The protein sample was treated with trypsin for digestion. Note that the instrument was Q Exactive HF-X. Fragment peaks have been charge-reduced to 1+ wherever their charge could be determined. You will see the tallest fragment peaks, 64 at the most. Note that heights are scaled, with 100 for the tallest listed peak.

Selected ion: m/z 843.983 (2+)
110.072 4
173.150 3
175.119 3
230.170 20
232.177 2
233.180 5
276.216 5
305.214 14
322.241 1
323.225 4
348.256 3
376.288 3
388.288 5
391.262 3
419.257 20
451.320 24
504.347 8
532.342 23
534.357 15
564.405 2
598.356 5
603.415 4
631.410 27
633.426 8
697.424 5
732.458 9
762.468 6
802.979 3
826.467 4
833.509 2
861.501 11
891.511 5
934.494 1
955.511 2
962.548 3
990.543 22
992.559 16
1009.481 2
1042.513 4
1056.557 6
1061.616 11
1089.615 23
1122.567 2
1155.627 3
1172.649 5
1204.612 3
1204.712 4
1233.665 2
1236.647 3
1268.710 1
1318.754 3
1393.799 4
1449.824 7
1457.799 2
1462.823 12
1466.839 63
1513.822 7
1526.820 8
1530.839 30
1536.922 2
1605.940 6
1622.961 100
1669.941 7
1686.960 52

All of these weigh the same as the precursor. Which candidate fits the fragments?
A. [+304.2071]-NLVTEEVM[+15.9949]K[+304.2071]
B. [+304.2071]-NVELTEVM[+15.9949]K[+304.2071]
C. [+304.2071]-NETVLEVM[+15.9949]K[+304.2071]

Answer: A

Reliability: near certain, 99%
Fragment matches: {"cleaved tag": 305.214, "a1": 391.262, "b1": 419.257, "y1": 451.320, "a2": 504.347, "b2": 532.342, "y2-CH4SO": 534.357, "y2": 598.356, "a3": 603.415, "b3": 631.410, "y3-CH4SO": 633.426, "y3": 697.424, "b4": 732.458, "y4-CH4SO": 762.468, "y4": 826.467, "a5": 833.509, "b5": 861.501, "y5-CH4SO": 891.511, "y5": 955.511, "a6": 962.548, "b6": 990.543, "y6-CH4SO": 992.559, "y6": 1056.557, "a7": 1061.616, "b7": 1089.615, "y7": 1155.627, "b8-CH4SO": 1172.649, "y8-CH4SO": 1204.712, "b8": 1236.647, "y8": 1268.710, "prec": 1686.960}